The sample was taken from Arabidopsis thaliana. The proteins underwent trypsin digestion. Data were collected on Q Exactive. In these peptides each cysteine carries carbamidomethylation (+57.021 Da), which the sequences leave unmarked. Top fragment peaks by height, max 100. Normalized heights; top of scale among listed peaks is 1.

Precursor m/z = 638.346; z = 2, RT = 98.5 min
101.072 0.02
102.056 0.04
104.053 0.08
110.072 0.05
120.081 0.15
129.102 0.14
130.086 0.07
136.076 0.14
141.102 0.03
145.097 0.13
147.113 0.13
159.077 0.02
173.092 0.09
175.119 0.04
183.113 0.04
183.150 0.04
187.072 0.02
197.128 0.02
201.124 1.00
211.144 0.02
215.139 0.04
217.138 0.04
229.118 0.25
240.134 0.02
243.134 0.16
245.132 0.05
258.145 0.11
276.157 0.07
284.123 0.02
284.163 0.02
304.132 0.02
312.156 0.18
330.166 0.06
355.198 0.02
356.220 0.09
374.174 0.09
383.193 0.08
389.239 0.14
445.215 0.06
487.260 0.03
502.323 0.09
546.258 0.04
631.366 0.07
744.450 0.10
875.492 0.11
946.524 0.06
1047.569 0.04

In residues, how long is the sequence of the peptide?
11 amino acid residues.

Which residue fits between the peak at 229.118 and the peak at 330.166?
The observed gap, 101.048, agrees with the residue mass of threonine (T), 101.048.

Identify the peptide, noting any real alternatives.
DLTAMLEILEK
Chance of being right: 99%

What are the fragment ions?
102.056 [immonium E], 104.053 [immonium M], 129.102 [y1-H2O], 130.086 [y1-NH3], 145.097 [int(TA-CO)], 147.113 [y1], 173.092 [int(TA)], 197.128 [int(LT-H2O)], 201.124 [a2], 215.139 [int(LT)], 217.138 [int(ML-CO)], 229.118 [b2], 243.134 [int(LE)], 245.132 [int(ML)], 258.145 [y2-H2O], 276.157 [y2], 304.132 [int(TAM)], 312.156 [b3-H2O], 330.166 [b3], 356.220 [int(LEI)], 374.174 [int(MLE)], 383.193 [b4-H2O], 389.239 [y3], 445.215 [int(AMLE)], 487.260 [int(MLEI)], 502.323 [y4], 631.366 [y5], 744.450 [y6], 875.492 [y7], 946.524 [y8], 1047.569 [y9]

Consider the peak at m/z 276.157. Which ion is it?
m/z 276.157 corresponds to y2, i.e. the last 2 residues (EK), charge 1+.

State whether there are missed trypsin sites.
There are none.